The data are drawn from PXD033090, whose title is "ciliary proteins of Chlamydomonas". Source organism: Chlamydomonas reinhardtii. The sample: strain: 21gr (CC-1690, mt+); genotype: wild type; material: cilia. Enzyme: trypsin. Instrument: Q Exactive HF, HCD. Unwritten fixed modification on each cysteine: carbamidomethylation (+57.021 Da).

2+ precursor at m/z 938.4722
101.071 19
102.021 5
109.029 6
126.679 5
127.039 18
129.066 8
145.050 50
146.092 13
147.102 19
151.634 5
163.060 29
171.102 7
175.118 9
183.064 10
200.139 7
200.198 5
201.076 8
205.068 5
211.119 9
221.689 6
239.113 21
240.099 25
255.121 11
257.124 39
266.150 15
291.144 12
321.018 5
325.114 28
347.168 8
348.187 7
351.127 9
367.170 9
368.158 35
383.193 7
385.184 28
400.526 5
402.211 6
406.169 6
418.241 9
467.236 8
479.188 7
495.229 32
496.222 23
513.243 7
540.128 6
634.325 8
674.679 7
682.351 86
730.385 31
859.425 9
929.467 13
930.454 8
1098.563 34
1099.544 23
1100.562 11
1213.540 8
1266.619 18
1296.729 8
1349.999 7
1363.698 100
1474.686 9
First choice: QQQQPPAPAAEPSGAGSVR (99%)
Formula: C78H126N26O28
Mass error: +3.4 ppm
Share of listed intensity explained: 57%
Bond coverage: 9 of 18
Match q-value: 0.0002
Source protein: EF-hand domain-containing protein (CHLRE_05g242200v5, A0A2K3DSF6)
Residues: 388-406
Precursor neutral mass: 1874.930 Da
Stretches of unproven order: P5-A7, P8-A9, P12-A15, G16-V18
Matched peaks: a1 at 101.071 | int. GA at 129.066 | y1 at 175.118 | b2-H2O at 239.113 | b2-NH3 at 240.099 | b2 at 257.124 | int. PPA at 266.150 | b3-H2O at 367.170 | b3-NH3 at 368.158 | b3 at 385.184 | y4 at 418.241 | b4-H2O at 495.229 | b4-NH3 at 496.222 | b4 at 513.243 | y15 2+ at 682.351 | y8 at 730.385 | y9 at 859.425 | precursor-H2O 2+ at 929.467 | y10 at 930.454 | y12 at 1098.563 | y15 at 1363.698